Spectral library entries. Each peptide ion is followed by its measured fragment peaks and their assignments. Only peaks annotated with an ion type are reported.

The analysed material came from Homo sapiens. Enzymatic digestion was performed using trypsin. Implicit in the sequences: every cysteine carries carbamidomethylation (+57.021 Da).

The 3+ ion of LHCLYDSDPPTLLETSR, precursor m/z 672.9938
411.178|4 b3; 445.200|8 b7 2+; 458.765|9 y8 2+; 481.154|6 YDSD internal; 492.239|16 y4;
493.707|4 b8-H2O 2+; 498.278|8 y9-H2O 2+; 507.283|100 y9 2+; 524.261|4 b4; 551.244|5 b9 2+;
605.328|31 y5; 641.279|4 b11-H2O 2+; 666.996|4 parent-H2O 3+; 687.328|5 b5; 697.825|7 b12-H2O 2+;
718.406|18 y6; 802.356|11 b6; 819.461|17 y7; 871.379|3 b7-H2O; 916.508|42 y8;
986.414|5 b8-H2O; 1004.413|46 b8; 1013.558|13 y9
Confidence in the match: 0.99